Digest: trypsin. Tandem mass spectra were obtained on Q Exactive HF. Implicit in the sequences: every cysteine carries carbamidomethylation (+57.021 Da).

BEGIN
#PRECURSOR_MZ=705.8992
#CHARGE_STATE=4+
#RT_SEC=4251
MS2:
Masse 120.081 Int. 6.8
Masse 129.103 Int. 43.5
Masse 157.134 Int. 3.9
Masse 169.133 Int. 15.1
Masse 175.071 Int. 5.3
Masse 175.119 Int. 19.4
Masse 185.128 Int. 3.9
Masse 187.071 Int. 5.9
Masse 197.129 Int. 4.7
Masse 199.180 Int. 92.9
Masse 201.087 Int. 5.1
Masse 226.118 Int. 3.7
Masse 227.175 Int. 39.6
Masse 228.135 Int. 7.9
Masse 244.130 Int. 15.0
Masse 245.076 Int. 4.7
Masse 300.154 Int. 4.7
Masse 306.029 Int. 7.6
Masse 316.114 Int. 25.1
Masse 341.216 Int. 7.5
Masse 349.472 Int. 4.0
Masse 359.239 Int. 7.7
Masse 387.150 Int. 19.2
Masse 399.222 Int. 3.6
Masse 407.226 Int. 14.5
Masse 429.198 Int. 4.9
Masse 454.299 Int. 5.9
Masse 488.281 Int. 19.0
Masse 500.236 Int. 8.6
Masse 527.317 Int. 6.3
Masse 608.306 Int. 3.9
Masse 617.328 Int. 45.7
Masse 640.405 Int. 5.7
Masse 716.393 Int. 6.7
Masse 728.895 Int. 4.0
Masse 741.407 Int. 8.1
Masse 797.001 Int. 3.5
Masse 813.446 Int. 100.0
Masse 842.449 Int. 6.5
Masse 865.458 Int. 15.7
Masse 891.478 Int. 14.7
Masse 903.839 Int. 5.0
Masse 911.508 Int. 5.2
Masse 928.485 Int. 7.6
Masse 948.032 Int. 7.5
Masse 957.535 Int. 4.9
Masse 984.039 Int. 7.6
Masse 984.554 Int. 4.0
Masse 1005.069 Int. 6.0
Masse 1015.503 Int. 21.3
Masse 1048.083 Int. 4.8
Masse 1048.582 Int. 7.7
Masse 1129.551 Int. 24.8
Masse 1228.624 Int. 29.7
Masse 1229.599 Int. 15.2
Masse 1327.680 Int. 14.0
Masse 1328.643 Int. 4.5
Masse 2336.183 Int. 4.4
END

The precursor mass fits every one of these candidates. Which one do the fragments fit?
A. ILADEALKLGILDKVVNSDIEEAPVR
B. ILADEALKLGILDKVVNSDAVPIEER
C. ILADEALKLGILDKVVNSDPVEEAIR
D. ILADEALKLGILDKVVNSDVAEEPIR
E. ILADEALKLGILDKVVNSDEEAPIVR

Choose C, ILADEALKLGILDKVVNSDPVEEAIR. Matches among the b and y ions: 13 for A, 13 for B, 16 for C, 13 for D and 13 for E.

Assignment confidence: high
What each peak is:
157.134 internal-LA-CO
169.133 internal-PV-CO
175.119 y1
185.128 internal-LA
187.071 internal-AD
197.129 internal-PV
199.180 a2
201.087 internal-EA
227.175 b2
244.130 internal-DK
245.076 internal-DE
300.154 internal-LAD
316.114 internal-ADE
359.239 y3
387.150 internal-ADEA
399.222 internal-GILD
407.226 y7 2+
429.198 internal-LADE
488.281 y4
617.328 y5
716.393 y6
813.446 y7
842.449 y15 2+
928.485 y8
984.039 y18 2+
1015.503 y9
1048.083 y19 2+
1048.582 y19 2+ isotope
1129.551 y10
1228.624 y11
1327.680 y12